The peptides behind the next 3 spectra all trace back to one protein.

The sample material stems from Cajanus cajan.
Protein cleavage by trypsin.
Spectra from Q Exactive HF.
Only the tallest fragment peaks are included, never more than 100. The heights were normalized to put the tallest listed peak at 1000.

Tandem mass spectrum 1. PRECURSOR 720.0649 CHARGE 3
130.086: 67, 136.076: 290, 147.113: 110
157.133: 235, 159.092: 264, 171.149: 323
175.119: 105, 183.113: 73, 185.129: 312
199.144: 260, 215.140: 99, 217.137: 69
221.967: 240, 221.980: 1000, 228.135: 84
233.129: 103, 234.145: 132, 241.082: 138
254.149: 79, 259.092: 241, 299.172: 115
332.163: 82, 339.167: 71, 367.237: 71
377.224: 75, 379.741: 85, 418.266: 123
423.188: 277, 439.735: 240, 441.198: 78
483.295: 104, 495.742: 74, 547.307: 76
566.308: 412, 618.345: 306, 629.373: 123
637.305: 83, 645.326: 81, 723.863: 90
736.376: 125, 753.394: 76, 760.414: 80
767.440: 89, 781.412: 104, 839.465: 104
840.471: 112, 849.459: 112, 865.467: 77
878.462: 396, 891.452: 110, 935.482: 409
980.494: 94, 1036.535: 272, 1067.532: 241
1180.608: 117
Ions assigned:
- 147.11: y1
- 234.15: y2
- 418.27: y4
- 547.31: y5
- 618.35: y6
- 781.41: y7
- 878.46: y8
- 439.74: y8++
- 935.48: y9
- 1036.54: y10
- 753.39: y14++
- 185.13: b2
- 483.30: b5
- 767.44: b8
- 130.09: y1-NH3
- 566.31: y11-H2O++
- 157.13: a2
- 215.14: LT internal
- 228.14: LN internal
- 299.17: LNA internal
- 332.16: PYA internal
- 645.33: PYAEAL internal
- 136.08: Imm-Y
Rank 1: ALLNAIGNLELTGPYAEALSK, almost certain, 99%

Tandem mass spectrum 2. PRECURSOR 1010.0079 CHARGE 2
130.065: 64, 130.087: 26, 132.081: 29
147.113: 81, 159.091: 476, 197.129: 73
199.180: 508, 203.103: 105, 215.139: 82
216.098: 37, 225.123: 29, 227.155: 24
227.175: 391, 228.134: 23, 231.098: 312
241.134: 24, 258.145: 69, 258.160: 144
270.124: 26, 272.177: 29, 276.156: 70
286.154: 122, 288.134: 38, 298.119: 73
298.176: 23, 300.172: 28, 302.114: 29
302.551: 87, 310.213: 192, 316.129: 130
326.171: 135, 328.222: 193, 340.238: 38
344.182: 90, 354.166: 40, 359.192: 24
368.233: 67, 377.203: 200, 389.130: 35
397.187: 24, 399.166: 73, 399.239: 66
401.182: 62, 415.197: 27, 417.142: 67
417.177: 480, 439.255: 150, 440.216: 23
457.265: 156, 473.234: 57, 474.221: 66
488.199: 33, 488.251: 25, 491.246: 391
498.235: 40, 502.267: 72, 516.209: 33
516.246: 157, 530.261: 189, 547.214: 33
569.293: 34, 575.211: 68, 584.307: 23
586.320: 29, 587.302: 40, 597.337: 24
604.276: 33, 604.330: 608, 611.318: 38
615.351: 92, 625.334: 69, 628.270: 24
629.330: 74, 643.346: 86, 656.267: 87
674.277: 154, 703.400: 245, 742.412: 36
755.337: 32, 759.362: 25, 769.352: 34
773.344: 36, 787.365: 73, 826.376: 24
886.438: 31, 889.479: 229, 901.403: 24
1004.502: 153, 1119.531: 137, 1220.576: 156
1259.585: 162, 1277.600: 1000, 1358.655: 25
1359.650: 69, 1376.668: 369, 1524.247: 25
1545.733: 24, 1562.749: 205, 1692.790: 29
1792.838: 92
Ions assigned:
- 147.11: y1
- 276.16: y2
- 377.20: y3
- 491.25: y4
- 604.33: y5
- 703.40: y6
- 889.48: y7
- 1004.50: y8
- 1119.53: y9
- 1220.58: y10
- 1277.60: y11
- 1376.67: y12
- 1562.75: y13
- 1792.84: y15
- 227.18: b2
- 328.22: b3
- 457.27: b4
- 643.35: b5
- 742.41: b6
- 130.09: y1-NH3
- 258.15: y2-H2O
- 359.19: y3-H2O
- 473.23: y4-H2O
- 474.22: y4-NH3
- 586.32: y5-H2O
- 587.30: y5-NH3
- 1259.59: y11-H2O
- 1358.66: y12-H2O
- 1359.65: y12-NH3
- 1545.73: y13-NH3
- 310.21: b3-H2O
- 439.26: b4-H2O
- 625.33: b5-H2O
- 199.18: a2
- 615.35: a5
- 197.13: IT-H2O internal
- 203.10: TE-CO internal
- 215.14: IT internal
- 216.10: NT internal
- 228.13: LN internal
- 231.10: TE internal
- 258.16: WV-CO internal
- 286.15: WV internal
- 288.13: EW-CO internal
- 298.12: EW-H2O internal
- 302.11: DW internal
- 316.13: EW internal
- 326.17: ITE-H2O internal
- 344.18: ITE internal
- 389.13: GTDD internal
- 397.19: EWV-H2O internal
- 399.17: TEW-H2O internal
- 399.24: WVL internal
- 401.18: DWV internal
- 415.20: EWV internal
- 417.14: DDW internal
- 417.18: TEW internal
- 516.21: DDWV internal
- 516.25: TEWV internal
- 530.26: ITEW internal
- 159.09: Imm-W
Rank 1: IITEWVGTDDWVLNTEK, almost certain, 99%

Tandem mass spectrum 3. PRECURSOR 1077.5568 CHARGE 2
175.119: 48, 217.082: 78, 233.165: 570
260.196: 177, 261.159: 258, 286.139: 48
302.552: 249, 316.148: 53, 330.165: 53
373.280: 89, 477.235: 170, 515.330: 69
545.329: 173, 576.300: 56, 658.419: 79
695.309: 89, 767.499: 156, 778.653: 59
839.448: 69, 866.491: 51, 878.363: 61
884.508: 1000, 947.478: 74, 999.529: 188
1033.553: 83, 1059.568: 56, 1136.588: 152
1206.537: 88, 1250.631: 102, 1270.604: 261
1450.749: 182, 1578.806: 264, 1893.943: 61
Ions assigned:
- 260.20: y2
- 373.28: y3
- 545.33: y5
- 658.42: y6
- 884.51: y8
- 999.53: y9
- 1136.59: y10
- 1250.63: y11
- 1450.75: y13
- 1578.81: y15
- 839.45: y16++
- 1893.94: y18
- 947.48: y18++
- 261.16: b2
- 477.24: b4
- 576.30: b5
- 1270.60: b12
- 866.49: y8-H2O
- 233.17: a2
- 217.08: TD internal
- 286.14: IGD internal
- 316.15: TDV internal
- 330.17: ITD internal
Rank 1: FITDVGATVNHDPEIGDLLK, almost certain, 99%

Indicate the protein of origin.
Alpha-1,4 glucan phosphorylase (KK1_022782, A0A151T017).

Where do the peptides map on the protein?
ALLNAIGNLELTGPYAEALSK (150-170), IITEWVGTDDWVLNTEK (633-649), FITDVGATVNHDPEIGDLLK (758-777).

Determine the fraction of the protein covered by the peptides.
In residues: 58 of 974, or 6%.